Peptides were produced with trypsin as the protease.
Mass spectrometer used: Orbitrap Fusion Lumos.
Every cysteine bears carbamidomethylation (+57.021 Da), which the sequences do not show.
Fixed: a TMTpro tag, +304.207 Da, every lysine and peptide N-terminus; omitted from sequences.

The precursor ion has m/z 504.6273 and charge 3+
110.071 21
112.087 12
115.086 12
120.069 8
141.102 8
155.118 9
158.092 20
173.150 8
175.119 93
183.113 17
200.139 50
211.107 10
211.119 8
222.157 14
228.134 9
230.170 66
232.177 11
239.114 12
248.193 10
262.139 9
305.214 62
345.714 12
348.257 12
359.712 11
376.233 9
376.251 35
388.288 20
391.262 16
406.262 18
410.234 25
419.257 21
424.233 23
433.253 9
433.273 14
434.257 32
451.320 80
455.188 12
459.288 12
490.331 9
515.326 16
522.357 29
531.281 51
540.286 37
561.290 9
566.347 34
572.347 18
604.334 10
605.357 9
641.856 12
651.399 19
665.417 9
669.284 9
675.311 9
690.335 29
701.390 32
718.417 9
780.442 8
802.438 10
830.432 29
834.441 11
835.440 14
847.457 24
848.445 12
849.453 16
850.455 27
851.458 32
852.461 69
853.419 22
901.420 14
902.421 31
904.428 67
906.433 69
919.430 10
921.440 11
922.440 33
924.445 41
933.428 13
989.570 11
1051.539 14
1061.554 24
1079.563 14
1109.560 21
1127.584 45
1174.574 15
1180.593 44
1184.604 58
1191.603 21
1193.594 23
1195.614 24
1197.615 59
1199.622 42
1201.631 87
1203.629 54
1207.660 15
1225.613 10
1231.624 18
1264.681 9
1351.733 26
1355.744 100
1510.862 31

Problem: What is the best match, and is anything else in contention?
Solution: ARGEEVDK
Probability correct: 0.99

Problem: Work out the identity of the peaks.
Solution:
mz,ion
112.087,immonium R-NH3
305.214,whole tag
348.257,a(1)
359.712,b(4)++
376.251,b(1)
424.233,b(5)++
451.320,y(1)
515.326,b(2)-NH3
531.281,b(7)++
566.347,y(2)
572.347,b(3)-NH3
665.417,y(3)
701.390,b(4)-NH3
718.417,b(4)
830.432,b(5)-NH3
847.457,b(5)
1061.554,b(7)

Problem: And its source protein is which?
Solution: Pre-mRNA-splicing factor CWC22 homolog (Cwc22, Q8C5N3), residues 730 to 737 (other genes whose proteins hold it: 3).

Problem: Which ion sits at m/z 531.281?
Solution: The ion b(7)++ gives the peak at m/z 531.281; it corresponds to the first 7 residues (ARGEEVD), charge 2+.

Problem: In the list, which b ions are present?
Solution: b1, b4, b5 and b7.

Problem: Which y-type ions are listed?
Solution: y1, y2 and y3.